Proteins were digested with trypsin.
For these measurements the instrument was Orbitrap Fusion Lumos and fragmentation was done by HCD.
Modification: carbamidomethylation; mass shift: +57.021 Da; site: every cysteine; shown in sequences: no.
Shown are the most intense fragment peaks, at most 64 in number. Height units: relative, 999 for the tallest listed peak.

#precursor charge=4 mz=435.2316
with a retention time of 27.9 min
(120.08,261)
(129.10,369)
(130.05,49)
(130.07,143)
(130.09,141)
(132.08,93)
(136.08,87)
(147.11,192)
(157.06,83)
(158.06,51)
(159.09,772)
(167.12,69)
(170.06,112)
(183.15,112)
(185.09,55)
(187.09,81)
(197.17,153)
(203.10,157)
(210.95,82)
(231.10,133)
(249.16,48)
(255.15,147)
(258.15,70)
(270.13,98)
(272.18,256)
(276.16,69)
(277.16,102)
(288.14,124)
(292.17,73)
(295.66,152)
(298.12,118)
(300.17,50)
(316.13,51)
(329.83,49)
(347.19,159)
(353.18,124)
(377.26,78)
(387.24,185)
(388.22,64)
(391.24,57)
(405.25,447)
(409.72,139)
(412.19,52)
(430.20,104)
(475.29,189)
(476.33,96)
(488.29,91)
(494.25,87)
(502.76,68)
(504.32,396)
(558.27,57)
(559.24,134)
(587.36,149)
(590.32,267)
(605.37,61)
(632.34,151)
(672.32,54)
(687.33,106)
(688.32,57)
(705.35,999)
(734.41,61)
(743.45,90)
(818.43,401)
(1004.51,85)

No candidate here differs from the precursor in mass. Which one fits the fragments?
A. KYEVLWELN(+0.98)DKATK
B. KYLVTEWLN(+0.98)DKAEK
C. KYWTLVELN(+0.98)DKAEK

Answer: B

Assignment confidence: 0.99
Annotated peaks:
| m/z | ion |
|---|---|
| 129.10 | y1-H2O |
| 130.09 | y1-NH3 |
| 136.08 | immonium Y |
| 147.11 | y1 |
| 159.09 | immonium W |
| 203.10 | internal TE-CO |
| 231.10 | internal TE |
| 249.16 | internal YL-CO |
| 258.15 | y2-H2O |
| 272.18 | internal WL-CO |
| 276.16 | y2 |
| 277.16 | internal YL |
| 288.14 | internal EW-CO |
| 292.17 | b2 |
| 295.66 | y5^2+ |
| 298.12 | internal EW-H2O |
| 300.17 | internal WL |
| 316.13 | internal EW |
| 347.19 | y3 |
| 353.18 | y6^2+ |
| 377.26 | a3 |
| 387.24 | b3-H2O |
| 388.22 | b3-NH3 |
| 405.25 | b3 |
| 409.72 | y7^2+ |
| 430.20 | internal N(+0.98)DKA |
| 475.29 | y4 |
| 476.33 | a4 |
| 494.25 | y8-NH3^2+ |
| 502.76 | y8^2+ |
| 504.32 | b4 |
| 558.27 | y9-H2O^2+ |
| 587.36 | b5-H2O |
| 590.32 | y5 |
| 605.37 | b5 |
| 687.33 | y6-H2O |
| 688.32 | y6-NH3 |
| 705.35 | y6 |
| 734.41 | b6 |
| 818.43 | y7 |
| 1004.51 | y8 |